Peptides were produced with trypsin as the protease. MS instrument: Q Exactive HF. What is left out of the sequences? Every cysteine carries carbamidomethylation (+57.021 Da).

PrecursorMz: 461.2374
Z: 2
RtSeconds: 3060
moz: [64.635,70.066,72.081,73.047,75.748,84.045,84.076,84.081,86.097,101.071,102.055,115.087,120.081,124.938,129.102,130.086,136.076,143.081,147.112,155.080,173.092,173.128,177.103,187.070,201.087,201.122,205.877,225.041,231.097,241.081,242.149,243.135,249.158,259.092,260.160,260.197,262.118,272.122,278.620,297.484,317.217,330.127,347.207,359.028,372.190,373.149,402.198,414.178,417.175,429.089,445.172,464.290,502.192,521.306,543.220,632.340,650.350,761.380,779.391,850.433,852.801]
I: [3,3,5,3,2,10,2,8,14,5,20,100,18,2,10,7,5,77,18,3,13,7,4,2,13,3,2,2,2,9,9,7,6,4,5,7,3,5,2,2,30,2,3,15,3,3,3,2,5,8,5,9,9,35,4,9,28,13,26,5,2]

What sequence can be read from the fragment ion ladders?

Precursor m/z 461.2374 at 2+ works out to 920.460 Da neutral mass.

y ions read from the C-terminal end; the starting point is water plus a proton (19.018):
y1 147.112: +128.094 = K
y2 260.197: +113.085 = L/I
y3 317.217: +57.020 = G
y4 464.290: +147.073 = F
y5 521.306: +57.016 = G
y6 650.350: +129.044 = E
y7 779.391: +129.041 = E
y8 850.433: +71.042 = A
What is left from the last y ion to MH+: 71.03 = A

In the b series, reading runs from the N-terminus and begins at a proton (1.007):
b2 143.081: +142.074 = possibly A + A
b3 272.122: +129.041 = E

Record: peptide AAEEGFGLK, matched; mass 920.460 Da, calculated. These steps cannot tell L from I.

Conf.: 99%
Peak labels: [(84.045, "immonium E-18"), (84.081, "immonium K-17"), (86.097, "immonium L/I"), (102.055, "immonium E"), (115.087, "a2"), (120.081, "immonium F"), (129.102, "y1-18"), (130.086, "y1-17"), (143.081, "b2"), (147.112, "y1"), (173.092, "AE-28 internal"), (187.070, "EG internal"), (201.087, "AE internal"), (231.097, "EE-28 internal"), (241.081, "EE-18 internal"), (259.092, "EE internal"), (260.197, "y2"), (262.118, "GFG internal"), (272.122, "b3"), (317.217, "y3"), (330.127, "AEE internal"), (464.290, "y4"), (521.306, "y5"), (632.340, "y6-18"), (650.350, "y6"), (761.380, "y7-18"), (779.391, "y7"), (850.433, "y8")]